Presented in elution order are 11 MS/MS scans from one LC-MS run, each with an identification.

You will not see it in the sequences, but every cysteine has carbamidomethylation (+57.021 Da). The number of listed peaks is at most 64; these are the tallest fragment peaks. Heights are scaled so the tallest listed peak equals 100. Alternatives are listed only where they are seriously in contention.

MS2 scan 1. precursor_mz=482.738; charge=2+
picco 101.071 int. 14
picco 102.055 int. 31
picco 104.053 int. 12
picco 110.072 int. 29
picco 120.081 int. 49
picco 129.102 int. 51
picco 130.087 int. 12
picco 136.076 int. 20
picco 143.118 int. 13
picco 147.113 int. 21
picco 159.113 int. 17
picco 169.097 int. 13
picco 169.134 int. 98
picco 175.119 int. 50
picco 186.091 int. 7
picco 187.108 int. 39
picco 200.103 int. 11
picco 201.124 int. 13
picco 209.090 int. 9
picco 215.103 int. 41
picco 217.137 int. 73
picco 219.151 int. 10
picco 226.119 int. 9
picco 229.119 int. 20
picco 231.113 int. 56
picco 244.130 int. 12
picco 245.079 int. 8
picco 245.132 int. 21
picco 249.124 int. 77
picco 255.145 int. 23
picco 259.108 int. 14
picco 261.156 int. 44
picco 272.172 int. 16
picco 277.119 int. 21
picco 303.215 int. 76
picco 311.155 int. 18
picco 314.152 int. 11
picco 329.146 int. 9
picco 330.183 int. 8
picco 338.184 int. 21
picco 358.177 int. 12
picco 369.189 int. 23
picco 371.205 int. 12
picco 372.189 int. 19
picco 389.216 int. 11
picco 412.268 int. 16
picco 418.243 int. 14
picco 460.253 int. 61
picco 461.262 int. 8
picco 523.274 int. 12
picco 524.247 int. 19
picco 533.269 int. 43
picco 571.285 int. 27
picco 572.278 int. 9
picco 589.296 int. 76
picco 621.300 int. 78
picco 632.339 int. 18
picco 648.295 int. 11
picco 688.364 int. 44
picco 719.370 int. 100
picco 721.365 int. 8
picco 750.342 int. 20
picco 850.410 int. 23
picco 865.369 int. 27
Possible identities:
  EFVEAQNK, probability 90%
Molecular formula: C42H65N11O15
Annotated peaks:
mz,ion
147.113,y1
261.156,y2
389.216,y3
460.253,y4
589.296,y5
688.364,y6
277.119,b2
129.102,y1-H2O
130.087,y1-NH3
244.130,y2-NH3
371.205,y3-H2O
372.189,y3-NH3
571.285,y5-H2O
259.108,b2-H2O
358.177,b3-H2O
102.055,a1
249.124,a2
329.146,int EAQ
101.071,immonium Q
120.081,immonium F
Looks chimeric with: VDEPGEYR [z=2] - y1 175.119, b2 215.103, y2 338.184, y4 524.247, y5 621.300, y6 750.342, y7 865.369

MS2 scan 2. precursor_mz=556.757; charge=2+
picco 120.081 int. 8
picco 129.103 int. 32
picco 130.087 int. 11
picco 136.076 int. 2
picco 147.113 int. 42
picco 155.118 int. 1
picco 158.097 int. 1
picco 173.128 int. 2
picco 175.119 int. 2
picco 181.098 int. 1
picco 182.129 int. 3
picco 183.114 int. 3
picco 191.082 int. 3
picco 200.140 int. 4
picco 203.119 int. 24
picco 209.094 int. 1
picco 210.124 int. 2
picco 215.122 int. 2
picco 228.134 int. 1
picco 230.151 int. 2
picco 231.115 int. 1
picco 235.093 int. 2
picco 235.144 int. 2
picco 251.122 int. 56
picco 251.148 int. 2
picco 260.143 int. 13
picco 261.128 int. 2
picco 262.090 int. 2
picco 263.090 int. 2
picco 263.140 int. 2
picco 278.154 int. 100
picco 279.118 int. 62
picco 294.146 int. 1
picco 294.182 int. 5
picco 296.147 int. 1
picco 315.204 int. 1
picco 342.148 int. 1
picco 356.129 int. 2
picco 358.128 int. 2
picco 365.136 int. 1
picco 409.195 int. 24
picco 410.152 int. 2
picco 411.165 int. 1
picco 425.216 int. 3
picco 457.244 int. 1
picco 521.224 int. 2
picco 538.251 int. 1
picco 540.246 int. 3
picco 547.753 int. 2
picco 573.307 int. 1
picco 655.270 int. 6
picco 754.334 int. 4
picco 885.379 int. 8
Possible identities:
  QVMVDDYSR, probability 90%
Molecular formula: C46H73N13O17S
Annotated peaks:
mz,ion
175.119,y1
425.216,y3
540.246,y4
655.270,y5
754.334,y6
885.379,y7
228.134,b2
210.124,b2-H2O
342.148,b3-NH3
200.140,a2
547.753,parent-H2O++
136.076,immonium Y

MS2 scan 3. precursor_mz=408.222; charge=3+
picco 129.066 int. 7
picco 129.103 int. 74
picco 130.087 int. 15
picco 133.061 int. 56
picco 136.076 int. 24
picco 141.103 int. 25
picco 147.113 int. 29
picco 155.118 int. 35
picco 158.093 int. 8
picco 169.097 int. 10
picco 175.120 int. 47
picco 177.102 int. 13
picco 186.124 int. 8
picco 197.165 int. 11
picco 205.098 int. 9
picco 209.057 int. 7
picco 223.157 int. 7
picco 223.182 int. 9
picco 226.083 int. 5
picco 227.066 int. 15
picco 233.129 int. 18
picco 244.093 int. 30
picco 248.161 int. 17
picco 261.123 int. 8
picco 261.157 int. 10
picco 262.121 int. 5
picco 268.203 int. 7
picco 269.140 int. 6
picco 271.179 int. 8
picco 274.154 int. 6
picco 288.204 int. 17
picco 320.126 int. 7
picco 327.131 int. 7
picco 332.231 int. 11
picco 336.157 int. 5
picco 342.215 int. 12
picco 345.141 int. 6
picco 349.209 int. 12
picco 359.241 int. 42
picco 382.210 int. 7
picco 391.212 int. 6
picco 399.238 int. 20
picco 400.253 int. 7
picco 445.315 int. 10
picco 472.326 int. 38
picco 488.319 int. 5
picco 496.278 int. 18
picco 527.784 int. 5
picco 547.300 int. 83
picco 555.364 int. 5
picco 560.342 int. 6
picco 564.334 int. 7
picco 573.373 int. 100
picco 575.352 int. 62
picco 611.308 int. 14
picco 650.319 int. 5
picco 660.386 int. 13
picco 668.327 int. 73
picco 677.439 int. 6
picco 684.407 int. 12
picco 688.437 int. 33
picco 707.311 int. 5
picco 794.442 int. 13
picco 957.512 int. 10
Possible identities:
  APPYYADLGKK, probability 90%
Molecular formula: C58H87N13O16
Annotated peaks:
mz,ion
147.113,y1
332.231,y3
445.315,y4
560.342,y5
794.442,y7
957.512,y8
527.784,y9++
169.097,b2
129.103,y1-H2O
130.087,y1-NH3
141.103,a2
136.076,immonium Y
Looks chimeric with: FGDFTTK [z=2] - b2 205.098, y2 248.161, b3 320.126, y3 349.209, y4 496.278, y5 611.308, y6 668.327

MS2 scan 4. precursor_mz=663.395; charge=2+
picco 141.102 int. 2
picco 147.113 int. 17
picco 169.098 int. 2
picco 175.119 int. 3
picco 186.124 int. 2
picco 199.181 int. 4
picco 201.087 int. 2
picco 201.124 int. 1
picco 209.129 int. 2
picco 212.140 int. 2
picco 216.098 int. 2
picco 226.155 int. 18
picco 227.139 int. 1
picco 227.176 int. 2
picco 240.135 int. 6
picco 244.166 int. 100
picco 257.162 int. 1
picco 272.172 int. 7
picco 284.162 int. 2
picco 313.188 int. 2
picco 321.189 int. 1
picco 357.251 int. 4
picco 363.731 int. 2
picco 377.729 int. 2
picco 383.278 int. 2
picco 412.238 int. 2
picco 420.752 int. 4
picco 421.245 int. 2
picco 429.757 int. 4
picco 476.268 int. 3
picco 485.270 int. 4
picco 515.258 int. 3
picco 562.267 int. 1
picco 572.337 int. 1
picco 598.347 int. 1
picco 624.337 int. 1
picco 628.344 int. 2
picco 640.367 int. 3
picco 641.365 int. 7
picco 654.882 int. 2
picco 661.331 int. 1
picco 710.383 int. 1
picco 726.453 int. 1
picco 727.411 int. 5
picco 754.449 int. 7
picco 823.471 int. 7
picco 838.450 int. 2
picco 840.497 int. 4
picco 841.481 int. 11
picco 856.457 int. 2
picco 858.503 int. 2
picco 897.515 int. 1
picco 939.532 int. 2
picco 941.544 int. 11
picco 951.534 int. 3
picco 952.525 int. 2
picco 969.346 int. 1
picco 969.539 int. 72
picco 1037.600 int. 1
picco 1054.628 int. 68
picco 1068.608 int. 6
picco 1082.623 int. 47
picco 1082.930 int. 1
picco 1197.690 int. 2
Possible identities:
  ILREELSQIPK, probability 99%
Molecular formula: C59H104N16O18
Annotated peaks:
mz,ion
147.113,y1
244.166,y2
357.251,y3
572.337,y5
227.176,b2
383.278,b3
641.365,b5
321.189,b5++
754.449,b6
377.729,b6++
841.481,b7
421.245,b7++
969.539,b8
485.270,b8++
1082.623,b9
226.155,y2-H2O
227.139,y2-NH3
598.347,y10-NH3++
624.337,b5-NH3
823.471,b7-H2O
412.238,b7-H2O++
951.534,b8-H2O
952.525,b8-NH3
476.268,b8-H2O++
199.181,a2
726.453,a6
941.544,a8
1054.628,a9
654.882,parent-NH3++
201.124,int LS
216.098,int SQ

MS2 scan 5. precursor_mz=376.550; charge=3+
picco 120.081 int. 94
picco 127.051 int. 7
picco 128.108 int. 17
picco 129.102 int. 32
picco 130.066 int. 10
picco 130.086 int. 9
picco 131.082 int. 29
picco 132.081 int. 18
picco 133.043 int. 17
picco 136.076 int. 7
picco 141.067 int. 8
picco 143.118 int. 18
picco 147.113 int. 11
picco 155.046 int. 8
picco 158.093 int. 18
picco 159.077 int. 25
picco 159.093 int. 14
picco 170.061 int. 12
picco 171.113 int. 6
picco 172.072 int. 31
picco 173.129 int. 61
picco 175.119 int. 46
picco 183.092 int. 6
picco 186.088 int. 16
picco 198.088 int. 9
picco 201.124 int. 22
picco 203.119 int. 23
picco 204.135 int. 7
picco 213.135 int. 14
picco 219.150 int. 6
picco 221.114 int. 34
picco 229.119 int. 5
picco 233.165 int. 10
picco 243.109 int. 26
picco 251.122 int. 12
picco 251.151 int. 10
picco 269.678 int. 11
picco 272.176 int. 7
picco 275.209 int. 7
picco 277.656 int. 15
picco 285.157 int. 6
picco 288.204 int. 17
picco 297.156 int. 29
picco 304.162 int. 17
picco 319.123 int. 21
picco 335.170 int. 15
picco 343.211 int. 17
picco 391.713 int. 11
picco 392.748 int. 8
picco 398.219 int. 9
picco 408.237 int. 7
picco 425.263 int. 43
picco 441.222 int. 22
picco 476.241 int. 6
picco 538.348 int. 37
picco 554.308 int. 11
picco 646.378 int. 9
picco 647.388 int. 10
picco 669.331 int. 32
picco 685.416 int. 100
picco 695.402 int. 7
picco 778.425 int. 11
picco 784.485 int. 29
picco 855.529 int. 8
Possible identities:
  TGNAVFLHIR, probability 99%
Molecular formula: C51H82N16O13
Annotated peaks:
mz,ion
175.119,y1
288.204,y2
425.263,y3
213.135,y3++
538.348,y4
269.678,y4++
685.416,y5
343.211,y5++
784.485,y6
392.748,y6++
855.529,y7
159.077,b2
158.093,y1-NH3
408.237,y3-NH3
141.067,b2-H2O
131.082,a2
143.118,int AV-CO
171.113,int AV
172.072,int GN
186.088,int NA
243.109,int GNA
251.151,int LH
285.157,int NAV
398.219,int FLH
120.081,immonium F

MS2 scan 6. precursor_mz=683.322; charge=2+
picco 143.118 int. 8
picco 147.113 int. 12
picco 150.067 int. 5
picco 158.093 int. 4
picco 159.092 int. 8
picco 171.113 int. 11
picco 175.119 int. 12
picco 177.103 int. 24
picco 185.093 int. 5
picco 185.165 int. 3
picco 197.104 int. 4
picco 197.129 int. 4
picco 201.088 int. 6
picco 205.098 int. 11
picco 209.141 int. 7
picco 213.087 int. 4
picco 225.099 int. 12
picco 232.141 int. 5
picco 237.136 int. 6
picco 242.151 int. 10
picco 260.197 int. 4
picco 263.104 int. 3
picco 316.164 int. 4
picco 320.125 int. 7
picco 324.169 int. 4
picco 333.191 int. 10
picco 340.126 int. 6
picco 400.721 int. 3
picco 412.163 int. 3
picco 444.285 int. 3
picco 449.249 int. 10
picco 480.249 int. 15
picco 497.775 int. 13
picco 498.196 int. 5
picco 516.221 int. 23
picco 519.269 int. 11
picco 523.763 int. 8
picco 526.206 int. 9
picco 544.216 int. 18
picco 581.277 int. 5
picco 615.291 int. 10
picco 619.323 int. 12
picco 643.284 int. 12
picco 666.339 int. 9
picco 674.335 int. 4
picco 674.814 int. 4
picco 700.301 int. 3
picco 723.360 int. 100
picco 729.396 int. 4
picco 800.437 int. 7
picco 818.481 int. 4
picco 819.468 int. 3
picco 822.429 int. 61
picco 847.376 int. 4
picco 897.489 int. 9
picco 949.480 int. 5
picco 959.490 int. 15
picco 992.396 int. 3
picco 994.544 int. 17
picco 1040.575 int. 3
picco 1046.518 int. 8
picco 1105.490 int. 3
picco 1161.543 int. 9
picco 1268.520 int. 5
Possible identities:
  GFDSHVGFWTGR, probability 99%
Molecular formula: C63H84N18O17
Annotated peaks:
mz,ion
175.119,y1
232.141,y2
333.191,y3
519.269,y4
666.339,y5
723.360,y6
822.429,y7
959.490,y8
480.249,y8++
1046.518,y9
523.763,y9++
1161.543,y10
581.277,y10++
205.098,b2
320.125,b3
544.216,b5
643.284,b6
700.301,b7
847.376,b8
158.093,y1-NH3
316.164,y3-NH3
526.206,b5-H2O
177.103,a2
516.221,a5
615.291,a6
674.814,parent-NH3++
197.104,int SH-CO
209.141,int HV-CO
225.099,int SH
237.136,int HV
263.104,int FD
324.169,int SHV
340.126,int DSH
159.092,immonium W

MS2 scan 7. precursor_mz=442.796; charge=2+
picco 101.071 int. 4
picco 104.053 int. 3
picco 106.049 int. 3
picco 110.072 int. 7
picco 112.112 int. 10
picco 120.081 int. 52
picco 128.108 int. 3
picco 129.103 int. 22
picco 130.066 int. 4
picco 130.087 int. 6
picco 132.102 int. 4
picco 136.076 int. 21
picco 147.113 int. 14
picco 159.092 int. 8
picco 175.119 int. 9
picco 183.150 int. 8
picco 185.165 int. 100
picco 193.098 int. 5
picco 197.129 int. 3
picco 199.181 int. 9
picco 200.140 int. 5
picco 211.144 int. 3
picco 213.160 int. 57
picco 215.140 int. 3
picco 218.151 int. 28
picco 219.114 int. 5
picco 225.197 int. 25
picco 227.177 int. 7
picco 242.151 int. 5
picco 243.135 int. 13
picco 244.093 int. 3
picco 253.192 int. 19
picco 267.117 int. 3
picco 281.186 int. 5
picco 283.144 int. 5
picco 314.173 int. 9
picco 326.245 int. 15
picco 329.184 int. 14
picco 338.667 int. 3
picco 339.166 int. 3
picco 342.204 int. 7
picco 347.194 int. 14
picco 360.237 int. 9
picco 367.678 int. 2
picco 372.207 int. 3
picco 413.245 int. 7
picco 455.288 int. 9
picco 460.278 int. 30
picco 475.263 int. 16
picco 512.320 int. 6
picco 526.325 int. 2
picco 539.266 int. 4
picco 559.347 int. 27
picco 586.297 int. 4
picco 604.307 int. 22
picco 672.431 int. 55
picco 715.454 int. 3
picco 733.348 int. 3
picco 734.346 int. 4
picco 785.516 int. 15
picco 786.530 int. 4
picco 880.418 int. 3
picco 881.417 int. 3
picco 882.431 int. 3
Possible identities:
  VLLVLEAK, probability 99%
Molecular formula: C42H77N9O11
Annotated peaks:
mz,ion
147.113,y1
218.151,y2
347.194,y3
460.278,y4
559.347,y5
672.431,y6
785.516,y7
213.160,b2
326.245,b3
129.103,y1-H2O
130.087,y1-NH3
200.140,y2-H2O
329.184,y3-H2O
185.165,a2
199.181,int LL-CO
215.140,int LE-CO
227.177,int LL
243.135,int LE
314.173,int LEA
342.204,int VLE
455.288,int LVLE

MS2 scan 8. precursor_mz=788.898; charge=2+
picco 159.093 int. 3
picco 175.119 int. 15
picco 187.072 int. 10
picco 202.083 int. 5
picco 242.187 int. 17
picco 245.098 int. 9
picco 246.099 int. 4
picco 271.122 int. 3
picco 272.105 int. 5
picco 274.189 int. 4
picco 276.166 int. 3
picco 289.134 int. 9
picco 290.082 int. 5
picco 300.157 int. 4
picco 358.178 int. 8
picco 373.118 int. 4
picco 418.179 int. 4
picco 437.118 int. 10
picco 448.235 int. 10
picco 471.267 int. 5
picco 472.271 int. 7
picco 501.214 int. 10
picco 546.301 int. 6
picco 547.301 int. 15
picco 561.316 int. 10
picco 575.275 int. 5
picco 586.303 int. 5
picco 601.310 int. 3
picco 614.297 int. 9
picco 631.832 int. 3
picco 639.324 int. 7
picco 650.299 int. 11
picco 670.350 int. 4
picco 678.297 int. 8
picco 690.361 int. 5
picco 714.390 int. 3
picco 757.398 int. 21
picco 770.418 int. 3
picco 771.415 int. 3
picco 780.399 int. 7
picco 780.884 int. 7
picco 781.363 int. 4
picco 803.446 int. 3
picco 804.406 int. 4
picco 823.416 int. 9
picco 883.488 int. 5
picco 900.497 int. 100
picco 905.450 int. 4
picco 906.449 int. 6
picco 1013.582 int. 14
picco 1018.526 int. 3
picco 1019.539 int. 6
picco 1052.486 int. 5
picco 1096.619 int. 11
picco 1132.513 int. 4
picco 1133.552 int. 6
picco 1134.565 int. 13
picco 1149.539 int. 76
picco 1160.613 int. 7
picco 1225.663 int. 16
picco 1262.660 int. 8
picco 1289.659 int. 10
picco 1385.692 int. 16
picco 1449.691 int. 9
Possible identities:
  GELKPNDFIDCIR, probability 99%
Molecular formula: C68H109N19O22S
Annotated peaks:
mz,ion
175.119,y1
448.235,y3
823.416,y6
1052.486,y8
1149.539,y9
575.275,y9++
639.324,y10++
187.072,b2
300.157,b3
1132.513,y9-NH3
Looks chimeric with: KCEM[Oxidation]IPIEWVTR [z=2] - y2 276.166, b2 289.134, b3 418.179, y4 561.316, b5 678.297, y5 690.361, y6 803.446, y7 900.497, y8 1013.582, y9 1160.613, y10 1289.659, y11 1449.691

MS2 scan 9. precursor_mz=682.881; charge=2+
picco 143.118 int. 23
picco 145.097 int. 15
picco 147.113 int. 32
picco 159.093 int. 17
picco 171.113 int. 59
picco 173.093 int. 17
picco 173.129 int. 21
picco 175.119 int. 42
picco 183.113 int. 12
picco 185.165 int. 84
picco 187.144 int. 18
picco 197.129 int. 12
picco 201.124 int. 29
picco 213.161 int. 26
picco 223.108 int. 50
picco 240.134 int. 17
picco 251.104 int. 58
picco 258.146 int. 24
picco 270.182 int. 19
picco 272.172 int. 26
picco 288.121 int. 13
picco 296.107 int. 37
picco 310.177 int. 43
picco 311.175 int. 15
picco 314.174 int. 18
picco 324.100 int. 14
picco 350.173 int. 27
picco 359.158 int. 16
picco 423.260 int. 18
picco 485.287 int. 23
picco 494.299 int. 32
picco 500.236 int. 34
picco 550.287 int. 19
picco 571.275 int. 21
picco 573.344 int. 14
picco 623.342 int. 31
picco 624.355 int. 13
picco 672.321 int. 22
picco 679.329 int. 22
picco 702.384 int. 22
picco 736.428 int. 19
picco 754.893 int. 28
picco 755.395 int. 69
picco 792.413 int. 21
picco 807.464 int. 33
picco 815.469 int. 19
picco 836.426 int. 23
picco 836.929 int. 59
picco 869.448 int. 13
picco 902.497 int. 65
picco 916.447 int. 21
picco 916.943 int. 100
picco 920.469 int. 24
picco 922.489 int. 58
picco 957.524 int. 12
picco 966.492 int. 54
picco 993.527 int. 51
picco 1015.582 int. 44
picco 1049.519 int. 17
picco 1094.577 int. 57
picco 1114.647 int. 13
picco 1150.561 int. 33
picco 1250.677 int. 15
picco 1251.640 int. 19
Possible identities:
  SYVLSLESTLPR, probability 90%
Molecular formula: C61H101N15O20
Annotated peaks:
mz,ion
175.119,y1
272.172,y2
573.344,y5
702.384,y6
815.469,y7
902.497,y8
1015.582,y9
1114.647,y10
251.104,b2
350.173,b3
550.287,b5
792.413,b7
223.108,a2
Looks chimeric with: LGVTADAIEAIYK [z=2] - y1 147.113, b2 171.113, b3 270.182, y2 310.177, y3 423.260, y4 494.299, y5 623.342, y6 736.428, y7 807.464, y8 922.489, y9 993.527, y10 1094.577

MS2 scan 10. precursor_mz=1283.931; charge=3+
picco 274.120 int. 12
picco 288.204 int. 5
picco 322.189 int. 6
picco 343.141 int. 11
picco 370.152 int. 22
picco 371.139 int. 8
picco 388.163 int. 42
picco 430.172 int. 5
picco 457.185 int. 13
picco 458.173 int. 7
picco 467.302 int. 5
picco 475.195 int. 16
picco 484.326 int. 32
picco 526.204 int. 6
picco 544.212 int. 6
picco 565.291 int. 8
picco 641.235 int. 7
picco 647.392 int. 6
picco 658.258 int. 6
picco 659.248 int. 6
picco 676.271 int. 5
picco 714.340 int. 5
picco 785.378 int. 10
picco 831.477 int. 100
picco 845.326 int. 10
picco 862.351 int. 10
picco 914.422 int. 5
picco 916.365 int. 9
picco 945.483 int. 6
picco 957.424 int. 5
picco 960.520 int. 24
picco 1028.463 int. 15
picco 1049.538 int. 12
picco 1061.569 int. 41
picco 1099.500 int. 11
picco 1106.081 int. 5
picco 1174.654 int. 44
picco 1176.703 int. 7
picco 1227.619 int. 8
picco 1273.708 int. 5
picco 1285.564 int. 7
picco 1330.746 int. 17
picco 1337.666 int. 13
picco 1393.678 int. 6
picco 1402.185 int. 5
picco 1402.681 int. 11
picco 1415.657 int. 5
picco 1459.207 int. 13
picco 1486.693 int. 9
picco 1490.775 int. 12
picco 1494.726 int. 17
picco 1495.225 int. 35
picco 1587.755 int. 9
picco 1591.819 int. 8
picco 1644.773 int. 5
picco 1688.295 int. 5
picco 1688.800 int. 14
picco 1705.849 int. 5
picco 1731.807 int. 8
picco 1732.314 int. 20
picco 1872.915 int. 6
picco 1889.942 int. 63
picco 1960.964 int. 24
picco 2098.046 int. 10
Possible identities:
  NSWSSNWANEGYGWLHAPSNTCGVLTEPSYPVLR, probability 99%
Molecular formula: C172H245N47O53S
Annotated peaks:
mz,ion
288.204,y2
484.326,y4
647.392,y5
831.477,y7
960.520,y8
1061.569,y9
1174.654,y10
1273.708,y11
1330.746,y12
1490.775,y13
1591.819,y14
1705.849,y15
1889.942,y17
945.483,y17++
1960.964,y18
2098.046,y19
1049.538,y19++
1106.081,y20++
1227.619,y22++
1337.666,y24++
1402.185,y25++
1459.207,y26++
1494.726,y27++
1587.755,y28++
1644.773,y29++
1688.295,y30++
1731.807,y31++
388.163,b3
475.195,b4
676.271,b6
862.351,b7
467.302,y4-NH3
1872.915,y17-NH3
1393.678,y25-NH3++
370.152,b3-H2O
371.139,b3-NH3
457.185,b4-H2O
458.173,b4-NH3
544.212,b5-H2O
658.258,b6-H2O
659.248,b6-NH3
845.326,b7-NH3
916.365,b8-NH3
274.120,int SW
322.189,int LHA
1402.681,y25++ iso1
1495.225,y27++ iso1
1688.800,y30++ iso1
1732.314,y31++ iso1

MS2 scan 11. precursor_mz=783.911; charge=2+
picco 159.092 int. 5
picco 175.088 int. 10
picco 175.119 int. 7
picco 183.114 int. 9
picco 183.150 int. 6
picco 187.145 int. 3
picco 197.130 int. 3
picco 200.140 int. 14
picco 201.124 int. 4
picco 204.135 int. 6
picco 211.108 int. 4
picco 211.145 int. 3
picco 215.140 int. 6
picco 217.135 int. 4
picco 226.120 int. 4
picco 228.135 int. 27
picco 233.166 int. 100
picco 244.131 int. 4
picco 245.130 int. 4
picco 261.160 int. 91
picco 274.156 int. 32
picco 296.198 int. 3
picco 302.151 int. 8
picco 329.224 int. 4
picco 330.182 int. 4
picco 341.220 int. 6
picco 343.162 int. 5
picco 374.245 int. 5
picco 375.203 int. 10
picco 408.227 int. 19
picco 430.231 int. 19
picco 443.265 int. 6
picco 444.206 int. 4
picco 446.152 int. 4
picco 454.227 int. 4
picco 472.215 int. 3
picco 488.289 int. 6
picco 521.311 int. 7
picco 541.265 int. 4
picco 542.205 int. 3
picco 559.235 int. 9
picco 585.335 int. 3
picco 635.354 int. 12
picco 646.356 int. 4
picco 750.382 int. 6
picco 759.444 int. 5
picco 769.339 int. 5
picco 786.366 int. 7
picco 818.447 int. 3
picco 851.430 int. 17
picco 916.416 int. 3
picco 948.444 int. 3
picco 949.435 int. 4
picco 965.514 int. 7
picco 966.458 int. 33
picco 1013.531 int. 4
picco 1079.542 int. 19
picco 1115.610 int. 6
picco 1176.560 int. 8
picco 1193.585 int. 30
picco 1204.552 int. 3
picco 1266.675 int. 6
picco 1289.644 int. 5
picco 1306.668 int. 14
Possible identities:
  LFINLDTDNLFNK, probability 99%
Molecular formula: C72H111N17O22
Annotated peaks:
mz,ion
408.227,y3
521.311,y4
635.354,y5
750.382,y6
851.430,y7
966.458,y8
1079.542,y9
1193.585,y10
261.160,b2
374.245,b3
488.289,b4
1306.668,b11
244.131,y2-NH3
948.444,y8-H2O
949.435,y8-NH3
1176.560,y10-NH3
1289.644,b11-NH3
233.166,a2
200.140,int IN-CO
228.135,int IN
341.220,int INL
343.162,int NLD
375.203,int FIN
446.152,int DTDN

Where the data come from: This sample is of Bombyx mori origin. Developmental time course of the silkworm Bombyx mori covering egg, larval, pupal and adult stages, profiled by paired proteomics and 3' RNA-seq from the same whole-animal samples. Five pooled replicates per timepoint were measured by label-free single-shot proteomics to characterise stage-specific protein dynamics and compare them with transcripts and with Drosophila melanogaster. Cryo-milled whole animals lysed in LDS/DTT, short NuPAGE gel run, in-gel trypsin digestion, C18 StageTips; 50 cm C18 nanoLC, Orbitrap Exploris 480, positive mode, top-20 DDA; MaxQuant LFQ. Experimental condition: material: whole animal; time: pupa, day 3 post-pupation; stage: pupa. The protein sample was treated with trypsin for digestion. Instrument and fragmentation method: Orbitrap Exploris 480, HCD.